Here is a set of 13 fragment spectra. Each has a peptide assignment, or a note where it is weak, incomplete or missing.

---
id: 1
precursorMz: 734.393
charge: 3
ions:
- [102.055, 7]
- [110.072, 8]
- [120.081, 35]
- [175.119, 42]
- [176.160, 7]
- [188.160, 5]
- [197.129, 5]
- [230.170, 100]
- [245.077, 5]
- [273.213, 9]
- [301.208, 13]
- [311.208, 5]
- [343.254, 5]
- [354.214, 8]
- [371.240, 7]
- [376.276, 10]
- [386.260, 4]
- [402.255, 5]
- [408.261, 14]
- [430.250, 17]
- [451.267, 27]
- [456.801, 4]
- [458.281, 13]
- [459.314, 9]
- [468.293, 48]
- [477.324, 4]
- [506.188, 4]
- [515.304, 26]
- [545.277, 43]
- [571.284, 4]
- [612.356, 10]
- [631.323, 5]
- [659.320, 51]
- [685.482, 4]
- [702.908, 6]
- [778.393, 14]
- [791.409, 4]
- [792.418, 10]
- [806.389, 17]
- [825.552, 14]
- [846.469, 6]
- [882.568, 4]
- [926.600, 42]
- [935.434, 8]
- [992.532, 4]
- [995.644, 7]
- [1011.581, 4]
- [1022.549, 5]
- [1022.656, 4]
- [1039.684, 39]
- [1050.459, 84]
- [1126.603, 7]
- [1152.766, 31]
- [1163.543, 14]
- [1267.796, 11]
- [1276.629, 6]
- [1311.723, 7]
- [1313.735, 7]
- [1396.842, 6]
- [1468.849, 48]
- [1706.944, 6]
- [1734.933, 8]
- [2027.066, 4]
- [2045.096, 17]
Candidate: no peptide assigned

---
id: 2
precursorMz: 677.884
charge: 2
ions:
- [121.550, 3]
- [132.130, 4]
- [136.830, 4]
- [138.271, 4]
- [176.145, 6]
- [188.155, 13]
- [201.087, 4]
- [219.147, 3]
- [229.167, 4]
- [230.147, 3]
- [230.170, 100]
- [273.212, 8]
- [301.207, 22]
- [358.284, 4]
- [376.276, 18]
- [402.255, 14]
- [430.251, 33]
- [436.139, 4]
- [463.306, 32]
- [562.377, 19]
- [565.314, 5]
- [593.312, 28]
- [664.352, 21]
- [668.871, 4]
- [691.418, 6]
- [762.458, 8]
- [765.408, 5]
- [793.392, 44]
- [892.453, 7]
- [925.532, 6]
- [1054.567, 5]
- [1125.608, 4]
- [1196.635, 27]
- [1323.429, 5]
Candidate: (tmt)-EAYEK(ac)SK(tmt)
Confidence: 35%
Alternative assignments: (tmt)-AEYEK(ac)SK(tmt) (15%)
The peaks leave doubt about the order of one residue pair.
Fragment annotation, taking the likeliest candidate: 376.28 (y1+) | 463.31 (y2+) | 762.46 (y4+) | 925.53 (y5+) | 430.25 (b2+) | 593.31 (b3+) | 892.45 (b5+) | 402.26 (a2+) | 565.31 (a3+) | 668.87 (parent-H2O++) | 230.17 (whole tag)

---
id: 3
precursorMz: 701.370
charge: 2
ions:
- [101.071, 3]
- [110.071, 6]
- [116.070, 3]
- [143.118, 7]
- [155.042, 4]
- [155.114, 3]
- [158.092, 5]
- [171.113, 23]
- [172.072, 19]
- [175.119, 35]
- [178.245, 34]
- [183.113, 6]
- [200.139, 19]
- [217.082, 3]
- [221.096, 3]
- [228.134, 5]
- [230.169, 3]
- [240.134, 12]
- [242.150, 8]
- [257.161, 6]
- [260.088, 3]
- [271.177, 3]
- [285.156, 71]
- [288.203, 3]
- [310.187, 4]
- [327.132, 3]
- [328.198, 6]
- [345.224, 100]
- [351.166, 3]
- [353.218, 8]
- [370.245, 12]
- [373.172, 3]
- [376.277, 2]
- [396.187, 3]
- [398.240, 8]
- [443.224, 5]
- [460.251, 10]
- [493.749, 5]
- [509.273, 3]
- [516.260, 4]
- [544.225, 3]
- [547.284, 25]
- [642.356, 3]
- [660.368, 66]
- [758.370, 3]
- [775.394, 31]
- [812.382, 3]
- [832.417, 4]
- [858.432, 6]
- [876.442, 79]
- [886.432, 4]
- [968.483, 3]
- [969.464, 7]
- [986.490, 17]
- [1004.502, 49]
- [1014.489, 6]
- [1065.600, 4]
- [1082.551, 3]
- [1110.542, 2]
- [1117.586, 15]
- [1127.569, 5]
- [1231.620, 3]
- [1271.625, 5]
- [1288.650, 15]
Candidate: unassigned

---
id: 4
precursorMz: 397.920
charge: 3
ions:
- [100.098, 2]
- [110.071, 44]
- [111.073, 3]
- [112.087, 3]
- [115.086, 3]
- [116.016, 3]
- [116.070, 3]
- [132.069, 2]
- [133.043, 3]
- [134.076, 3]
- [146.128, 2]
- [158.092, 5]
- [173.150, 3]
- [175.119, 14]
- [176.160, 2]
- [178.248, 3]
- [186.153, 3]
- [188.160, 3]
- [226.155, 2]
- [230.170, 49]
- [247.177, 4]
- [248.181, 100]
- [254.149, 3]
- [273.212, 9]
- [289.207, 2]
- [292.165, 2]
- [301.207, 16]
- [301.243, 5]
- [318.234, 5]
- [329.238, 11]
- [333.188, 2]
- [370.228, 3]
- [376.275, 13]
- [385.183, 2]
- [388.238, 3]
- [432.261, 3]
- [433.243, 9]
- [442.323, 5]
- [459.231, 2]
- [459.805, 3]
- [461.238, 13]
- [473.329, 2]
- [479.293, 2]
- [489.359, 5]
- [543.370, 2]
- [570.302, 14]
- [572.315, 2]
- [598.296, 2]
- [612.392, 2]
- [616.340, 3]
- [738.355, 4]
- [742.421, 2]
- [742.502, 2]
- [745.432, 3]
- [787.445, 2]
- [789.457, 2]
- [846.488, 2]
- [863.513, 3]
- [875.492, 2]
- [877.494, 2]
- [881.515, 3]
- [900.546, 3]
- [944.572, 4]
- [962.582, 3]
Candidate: unknown

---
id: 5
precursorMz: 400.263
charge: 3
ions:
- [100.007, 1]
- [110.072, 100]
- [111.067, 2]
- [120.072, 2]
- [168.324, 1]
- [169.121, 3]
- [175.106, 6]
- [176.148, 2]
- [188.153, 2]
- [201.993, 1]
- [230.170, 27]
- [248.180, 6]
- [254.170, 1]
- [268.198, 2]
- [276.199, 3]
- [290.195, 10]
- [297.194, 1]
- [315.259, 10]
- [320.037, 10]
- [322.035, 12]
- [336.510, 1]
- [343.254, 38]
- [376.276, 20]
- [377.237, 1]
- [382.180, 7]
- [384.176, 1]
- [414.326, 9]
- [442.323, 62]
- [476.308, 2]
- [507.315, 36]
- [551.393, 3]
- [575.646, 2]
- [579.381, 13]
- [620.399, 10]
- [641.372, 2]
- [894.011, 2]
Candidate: no confident match

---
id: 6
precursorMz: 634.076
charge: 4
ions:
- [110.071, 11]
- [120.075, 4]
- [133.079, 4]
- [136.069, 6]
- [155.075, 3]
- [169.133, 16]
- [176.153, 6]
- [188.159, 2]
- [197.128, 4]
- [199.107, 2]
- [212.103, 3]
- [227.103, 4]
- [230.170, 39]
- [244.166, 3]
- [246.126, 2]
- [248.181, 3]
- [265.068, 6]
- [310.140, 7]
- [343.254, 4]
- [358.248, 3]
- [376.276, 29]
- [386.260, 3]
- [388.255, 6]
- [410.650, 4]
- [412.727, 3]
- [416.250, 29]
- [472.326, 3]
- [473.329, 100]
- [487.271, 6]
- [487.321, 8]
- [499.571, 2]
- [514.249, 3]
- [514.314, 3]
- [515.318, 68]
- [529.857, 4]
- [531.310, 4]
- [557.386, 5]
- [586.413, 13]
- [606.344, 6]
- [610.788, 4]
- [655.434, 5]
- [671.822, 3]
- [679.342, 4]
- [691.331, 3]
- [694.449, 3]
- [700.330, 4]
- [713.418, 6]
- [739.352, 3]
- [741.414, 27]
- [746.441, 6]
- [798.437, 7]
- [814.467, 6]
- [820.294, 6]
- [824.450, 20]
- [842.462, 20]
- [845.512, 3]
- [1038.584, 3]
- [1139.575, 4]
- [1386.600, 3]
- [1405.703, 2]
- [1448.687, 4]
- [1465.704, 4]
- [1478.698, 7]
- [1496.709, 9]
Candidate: none found

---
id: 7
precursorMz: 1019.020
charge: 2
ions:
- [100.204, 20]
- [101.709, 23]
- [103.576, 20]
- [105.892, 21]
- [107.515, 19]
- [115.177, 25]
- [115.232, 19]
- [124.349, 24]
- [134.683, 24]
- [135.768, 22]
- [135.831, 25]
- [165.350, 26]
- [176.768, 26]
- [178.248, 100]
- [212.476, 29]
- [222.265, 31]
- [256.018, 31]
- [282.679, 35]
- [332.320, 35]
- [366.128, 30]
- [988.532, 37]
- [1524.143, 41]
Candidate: none found

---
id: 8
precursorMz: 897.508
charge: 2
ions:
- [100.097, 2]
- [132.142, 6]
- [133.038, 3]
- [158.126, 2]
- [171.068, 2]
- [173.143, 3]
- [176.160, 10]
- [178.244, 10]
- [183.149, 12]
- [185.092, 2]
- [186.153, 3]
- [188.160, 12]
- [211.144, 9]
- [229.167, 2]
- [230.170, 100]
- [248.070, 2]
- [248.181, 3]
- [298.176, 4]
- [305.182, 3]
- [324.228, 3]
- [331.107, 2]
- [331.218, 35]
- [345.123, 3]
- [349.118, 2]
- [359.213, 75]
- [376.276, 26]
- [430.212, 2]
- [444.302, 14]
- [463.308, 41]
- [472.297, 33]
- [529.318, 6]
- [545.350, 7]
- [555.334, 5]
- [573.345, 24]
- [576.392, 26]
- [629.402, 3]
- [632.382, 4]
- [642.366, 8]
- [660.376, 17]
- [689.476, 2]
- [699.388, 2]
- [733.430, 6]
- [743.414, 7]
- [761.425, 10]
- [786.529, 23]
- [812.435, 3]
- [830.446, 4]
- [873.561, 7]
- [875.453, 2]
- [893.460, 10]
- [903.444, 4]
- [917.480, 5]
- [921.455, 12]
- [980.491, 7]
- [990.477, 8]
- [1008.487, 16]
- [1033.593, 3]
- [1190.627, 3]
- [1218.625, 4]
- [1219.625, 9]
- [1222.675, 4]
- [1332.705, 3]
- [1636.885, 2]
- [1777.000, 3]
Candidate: (tmt)-ELTSTC(cam)SPIISK(tmt)
Confidence: 90%
Alternative assignments: n/a
Chemical formula: C72[13C]8H138N16[15N]2O25S
Calculated monoisotopic mass: 1793.0010 Da
Share of listed intensity explained: 84%
Fragment annotation: 376.28 (y1+) | 463.31 (y2+) | 576.39 (y3+) | 689.48 (y4+) | 786.53 (y5+) | 873.56 (y6+) | 1033.59 (y7+) | 359.21 (b1+) | 472.30 (b2+) | 573.35 (b3+) | 660.38 (b4+) | 761.43 (b5+) | 921.46 (b6+) | 1008.49 (b7+) | 1218.63 (b9+) | 555.33 (b3-H2O+) | 642.37 (b4-H2O+) | 743.41 (b5-H2O+) | 903.44 (b6-H2O+) | 990.48 (b7-H2O+) | 331.22 (a1+) | 444.30 (a2+) | 545.35 (a3+) | 632.38 (a4+) | 733.43 (a5+) | 893.46 (a6+) | 980.49 (a7+) | 1190.63 (a9+) | 183.15 (int. PI-CO) | 185.09 (int. SP) | 211.14 (int. PI) | 248.07 (int. C(cam)S) | 298.18 (int. SPI) | 324.23 (int. PII) | 331.11 (int. STC(cam)-H2O) | 345.12 (int. C(cam)SP) | 349.12 (int. STC(cam)) | 230.17 (whole tag)

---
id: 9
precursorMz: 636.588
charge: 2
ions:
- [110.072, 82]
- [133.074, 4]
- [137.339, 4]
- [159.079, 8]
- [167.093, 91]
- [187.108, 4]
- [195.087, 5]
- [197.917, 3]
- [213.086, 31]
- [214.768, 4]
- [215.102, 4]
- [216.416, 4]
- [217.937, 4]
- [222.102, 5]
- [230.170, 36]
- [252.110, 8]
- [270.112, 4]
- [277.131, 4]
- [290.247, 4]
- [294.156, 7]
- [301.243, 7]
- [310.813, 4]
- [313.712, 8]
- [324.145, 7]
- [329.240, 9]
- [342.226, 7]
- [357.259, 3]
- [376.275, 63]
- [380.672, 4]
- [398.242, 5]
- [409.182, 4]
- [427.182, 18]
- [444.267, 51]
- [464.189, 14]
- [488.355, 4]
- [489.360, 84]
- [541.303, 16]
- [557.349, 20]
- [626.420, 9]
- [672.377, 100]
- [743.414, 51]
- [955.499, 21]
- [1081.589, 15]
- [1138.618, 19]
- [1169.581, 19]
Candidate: unknown

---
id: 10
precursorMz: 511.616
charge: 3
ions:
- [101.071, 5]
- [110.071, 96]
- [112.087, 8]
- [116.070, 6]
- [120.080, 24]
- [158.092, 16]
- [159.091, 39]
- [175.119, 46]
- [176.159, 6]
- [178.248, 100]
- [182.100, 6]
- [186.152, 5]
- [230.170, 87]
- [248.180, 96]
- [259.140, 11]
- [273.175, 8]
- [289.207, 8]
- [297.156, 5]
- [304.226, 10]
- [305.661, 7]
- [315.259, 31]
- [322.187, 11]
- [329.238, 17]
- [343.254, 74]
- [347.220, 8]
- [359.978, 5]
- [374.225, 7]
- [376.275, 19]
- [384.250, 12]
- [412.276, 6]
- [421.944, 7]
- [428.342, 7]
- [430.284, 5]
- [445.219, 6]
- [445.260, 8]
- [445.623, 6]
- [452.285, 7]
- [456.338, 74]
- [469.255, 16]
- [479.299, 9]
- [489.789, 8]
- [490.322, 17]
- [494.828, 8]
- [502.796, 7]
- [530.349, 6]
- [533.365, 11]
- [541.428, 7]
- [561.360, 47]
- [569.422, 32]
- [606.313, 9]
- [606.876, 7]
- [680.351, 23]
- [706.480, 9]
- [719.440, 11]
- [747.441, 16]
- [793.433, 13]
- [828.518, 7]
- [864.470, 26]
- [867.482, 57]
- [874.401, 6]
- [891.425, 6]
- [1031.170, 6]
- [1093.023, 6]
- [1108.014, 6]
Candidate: (tmt)-ILWGNNHFFR
Confidence: 95%
Alternative assignments: n/a
Chemical formula: C71[13C]4H106N19[15N]O15
Calculated monoisotopic mass: 1531.8251 Da
Share of listed intensity explained: 43%
Fragment annotation: 175.12 (y1+) | 322.19 (y2+) | 469.26 (y3+) | 606.31 (y4+) | 891.43 (y7+) | 343.25 (b1+) | 456.34 (b2+) | 158.09 (y1-NH3+) | 874.40 (y7-NH3+) | 315.26 (a1+) | 428.34 (a2+) | 110.07 (imm(H)) | 112.09 (imm(R-NH3)) | 120.08 (imm(F)) | 159.09 (imm(W)) | 230.17 (whole tag)

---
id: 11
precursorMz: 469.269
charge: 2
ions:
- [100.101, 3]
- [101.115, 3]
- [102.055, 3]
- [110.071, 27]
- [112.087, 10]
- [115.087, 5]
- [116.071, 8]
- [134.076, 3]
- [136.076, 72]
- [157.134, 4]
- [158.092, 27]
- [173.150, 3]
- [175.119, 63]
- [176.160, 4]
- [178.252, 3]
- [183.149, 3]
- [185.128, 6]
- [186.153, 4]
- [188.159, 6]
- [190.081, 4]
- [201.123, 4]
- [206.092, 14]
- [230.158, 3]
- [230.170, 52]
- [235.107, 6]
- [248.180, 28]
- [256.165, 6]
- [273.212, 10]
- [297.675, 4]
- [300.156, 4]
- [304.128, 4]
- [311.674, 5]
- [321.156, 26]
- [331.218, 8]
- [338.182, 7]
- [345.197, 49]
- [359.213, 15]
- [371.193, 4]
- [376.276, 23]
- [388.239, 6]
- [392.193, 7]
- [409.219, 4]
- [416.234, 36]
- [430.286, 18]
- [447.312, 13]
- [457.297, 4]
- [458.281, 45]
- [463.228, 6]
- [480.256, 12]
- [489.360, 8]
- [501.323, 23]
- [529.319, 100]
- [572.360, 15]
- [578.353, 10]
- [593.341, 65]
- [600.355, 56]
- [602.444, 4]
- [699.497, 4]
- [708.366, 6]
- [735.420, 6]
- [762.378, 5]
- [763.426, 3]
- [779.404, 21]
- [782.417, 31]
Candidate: unassigned

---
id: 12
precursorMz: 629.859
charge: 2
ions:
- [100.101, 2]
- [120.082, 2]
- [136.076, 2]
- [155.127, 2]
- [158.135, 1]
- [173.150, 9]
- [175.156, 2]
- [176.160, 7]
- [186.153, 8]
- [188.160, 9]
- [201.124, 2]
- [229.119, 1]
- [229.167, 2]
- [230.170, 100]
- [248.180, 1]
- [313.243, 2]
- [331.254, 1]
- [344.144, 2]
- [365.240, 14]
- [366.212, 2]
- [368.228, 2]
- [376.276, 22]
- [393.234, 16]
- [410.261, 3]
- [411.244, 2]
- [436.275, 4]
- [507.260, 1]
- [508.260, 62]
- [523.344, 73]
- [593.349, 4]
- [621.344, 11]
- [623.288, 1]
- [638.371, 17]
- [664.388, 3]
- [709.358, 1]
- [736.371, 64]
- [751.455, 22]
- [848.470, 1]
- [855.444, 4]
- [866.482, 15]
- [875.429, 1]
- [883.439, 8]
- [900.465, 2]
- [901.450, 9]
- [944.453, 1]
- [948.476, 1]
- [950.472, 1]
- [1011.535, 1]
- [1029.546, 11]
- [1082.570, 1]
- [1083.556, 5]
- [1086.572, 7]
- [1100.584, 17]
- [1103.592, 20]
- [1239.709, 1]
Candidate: no reliable match

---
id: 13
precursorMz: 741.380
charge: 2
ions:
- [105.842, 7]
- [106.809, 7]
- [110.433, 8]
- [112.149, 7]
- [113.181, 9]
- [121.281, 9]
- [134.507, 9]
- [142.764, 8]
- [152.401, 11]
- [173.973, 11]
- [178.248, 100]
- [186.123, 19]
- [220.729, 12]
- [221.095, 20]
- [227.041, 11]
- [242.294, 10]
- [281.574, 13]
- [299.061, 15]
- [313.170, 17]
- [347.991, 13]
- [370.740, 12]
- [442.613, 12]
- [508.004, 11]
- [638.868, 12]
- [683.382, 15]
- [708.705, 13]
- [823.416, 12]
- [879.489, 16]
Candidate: unassigned

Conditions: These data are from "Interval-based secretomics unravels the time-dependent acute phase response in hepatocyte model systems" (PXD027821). Sample from Homo sapiens. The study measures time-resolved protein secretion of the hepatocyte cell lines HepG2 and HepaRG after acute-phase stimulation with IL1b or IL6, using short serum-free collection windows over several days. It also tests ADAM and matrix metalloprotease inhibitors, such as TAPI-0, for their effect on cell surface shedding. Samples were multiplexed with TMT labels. The protease here was trypsin. Run on Q Exactive.